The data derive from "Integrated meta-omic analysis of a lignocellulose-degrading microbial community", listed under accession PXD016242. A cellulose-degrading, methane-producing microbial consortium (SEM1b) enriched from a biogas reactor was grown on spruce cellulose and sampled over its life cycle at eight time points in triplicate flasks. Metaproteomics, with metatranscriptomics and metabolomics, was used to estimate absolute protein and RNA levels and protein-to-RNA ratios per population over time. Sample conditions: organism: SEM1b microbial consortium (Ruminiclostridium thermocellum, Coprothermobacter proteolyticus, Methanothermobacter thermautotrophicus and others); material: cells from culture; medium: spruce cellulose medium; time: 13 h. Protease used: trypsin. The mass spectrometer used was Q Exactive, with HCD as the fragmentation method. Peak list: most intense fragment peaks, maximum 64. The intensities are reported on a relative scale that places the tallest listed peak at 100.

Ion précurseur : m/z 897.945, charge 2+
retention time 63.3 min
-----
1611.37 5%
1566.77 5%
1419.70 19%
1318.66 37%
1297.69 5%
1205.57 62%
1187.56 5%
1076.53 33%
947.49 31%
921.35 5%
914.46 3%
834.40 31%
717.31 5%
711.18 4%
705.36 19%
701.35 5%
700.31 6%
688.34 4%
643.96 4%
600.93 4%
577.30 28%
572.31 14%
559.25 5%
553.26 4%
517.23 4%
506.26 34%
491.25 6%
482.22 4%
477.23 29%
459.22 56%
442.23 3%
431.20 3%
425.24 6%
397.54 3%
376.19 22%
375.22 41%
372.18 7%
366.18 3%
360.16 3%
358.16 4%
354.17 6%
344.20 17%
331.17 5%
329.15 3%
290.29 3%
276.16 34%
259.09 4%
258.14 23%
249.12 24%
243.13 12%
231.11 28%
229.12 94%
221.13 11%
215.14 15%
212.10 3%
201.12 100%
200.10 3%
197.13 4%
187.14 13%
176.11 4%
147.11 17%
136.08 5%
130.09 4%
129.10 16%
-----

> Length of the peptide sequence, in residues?
15 residues long.

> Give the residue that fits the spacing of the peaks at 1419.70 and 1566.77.
Between the peaks lies a gap of 147.07, matching phenylalanine (F), for which the residue mass is 147.07.

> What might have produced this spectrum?
DIFTLEELEQAMVEK
Match probability: 99%
Close rivals: none in contention

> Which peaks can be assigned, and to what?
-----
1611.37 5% [unassigned]
1566.77 5% [y(13)]
1419.70 19% [y(12)]
1318.66 37% [y(11)]
1297.69 5% [unassigned]
1205.57 62% [y(10)]
1187.56 5% [y(10)-H2O]
1076.53 33% [y(9)]
947.49 31% [y(8)]
921.35 5% [unassigned]
914.46 3% [unassigned]
834.40 31% [y(7)]
717.31 5% [unassigned]
711.18 4% [unassigned]
705.36 19% [y(6)]
701.35 5% [b(6)-H2O]
700.31 6% [unassigned]
688.34 4% [y(6)-NH3]
643.96 4% [unassigned]
600.93 4% [unassigned]
577.30 28% [y(5)]
572.31 14% [b(5)-H2O]
559.25 5% [unassigned]
553.26 4% [unassigned]
517.23 4% [unassigned]
506.26 34% [y(4)]
491.25 6% [FTLE internal]
482.22 4% [unassigned]
477.23 29% [b(4)]
459.22 56% [b(4)-H2O]
442.23 3% [LEQA internal]
431.20 3% [AMVE internal]
425.24 6% [unassigned]
397.54 3% [unassigned]
376.19 22% [b(3)]
375.22 41% [y(3)]
372.18 7% [LEE internal]
366.18 3% [unassigned]
360.16 3% [MVE internal]
358.16 4% [unassigned]
354.17 6% [LEE-H2O internal]
344.20 17% [unassigned]
331.17 5% [unassigned]
329.15 3% [EQA internal]
290.29 3% [unassigned]
276.16 34% [y(2)]
259.09 4% [EE internal]
258.14 23% [y(2)-H2O]
249.12 24% [FT internal]
243.13 12% [LE internal]
231.11 28% [FT-H2O internal]
229.12 94% [b(2)]
221.13 11% [FT-CO internal]
215.14 15% [TL internal]
212.10 3% [unassigned]
201.12 100% [a(2)]
200.10 3% [QA internal]
197.13 4% [TL-H2O internal]
187.14 13% [TL-CO internal]
176.11 4% [unassigned]
147.11 17% [y(1)]
136.08 5% [unassigned]
130.09 4% [y(1)-NH3]
129.10 16% [y(1)-H2O]
-----

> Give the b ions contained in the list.
b2, b3 and b4.